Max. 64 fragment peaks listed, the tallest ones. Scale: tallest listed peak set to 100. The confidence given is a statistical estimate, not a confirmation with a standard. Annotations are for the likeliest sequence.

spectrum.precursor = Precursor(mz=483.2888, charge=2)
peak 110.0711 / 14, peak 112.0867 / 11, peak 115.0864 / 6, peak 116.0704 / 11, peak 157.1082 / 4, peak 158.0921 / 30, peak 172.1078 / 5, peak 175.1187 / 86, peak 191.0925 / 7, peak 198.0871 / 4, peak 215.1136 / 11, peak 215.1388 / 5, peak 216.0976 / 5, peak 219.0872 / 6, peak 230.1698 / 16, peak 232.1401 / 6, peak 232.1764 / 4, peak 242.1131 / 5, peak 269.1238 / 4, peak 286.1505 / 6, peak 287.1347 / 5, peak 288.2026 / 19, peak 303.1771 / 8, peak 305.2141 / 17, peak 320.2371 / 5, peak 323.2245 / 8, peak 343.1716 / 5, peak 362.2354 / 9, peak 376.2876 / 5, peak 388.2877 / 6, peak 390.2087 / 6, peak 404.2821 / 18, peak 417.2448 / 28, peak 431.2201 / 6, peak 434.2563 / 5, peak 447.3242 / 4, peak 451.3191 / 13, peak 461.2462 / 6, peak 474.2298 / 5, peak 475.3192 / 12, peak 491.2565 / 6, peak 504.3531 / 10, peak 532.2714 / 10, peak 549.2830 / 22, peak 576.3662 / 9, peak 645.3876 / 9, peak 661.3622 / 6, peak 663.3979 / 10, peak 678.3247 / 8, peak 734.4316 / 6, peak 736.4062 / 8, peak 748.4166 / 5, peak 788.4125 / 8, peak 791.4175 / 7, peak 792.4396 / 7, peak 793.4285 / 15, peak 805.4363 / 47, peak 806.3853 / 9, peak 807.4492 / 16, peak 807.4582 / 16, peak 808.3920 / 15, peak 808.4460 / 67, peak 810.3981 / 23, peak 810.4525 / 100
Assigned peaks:
y1	175.1187
y2	232.1401
y3	303.1771
y4	390.2087
y5	491.2565
b1	362.2354
b2	475.3192
b3	576.3662
b4	663.3979
b5	734.4316
y1-H2O	157.1082
y1-NH3	158.0921
y2-NH3	215.1136
y3-NH3	286.1505
y5-NH3	474.2298
b4-H2O	645.3876
a2	447.3242
internal SAG-H2O	198.0871
internal SAG	216.0976
R-NH3 immonium	112.0867
tag ion	305.2141
Match: (tmtpro)-GLTSAGR, secure, 99%
Mods: a TMTpro tag on the N-terminus
Elemental formula: C34[13C]7H73N11[15N]2O13
Error: +0.4 ppm
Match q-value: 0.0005
Neutral mass: 964.563 Da

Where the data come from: Sample organism: Mus musculus. The proteins were cleaved with trypsin. Analysis was carried out on Orbitrap Fusion Lumos.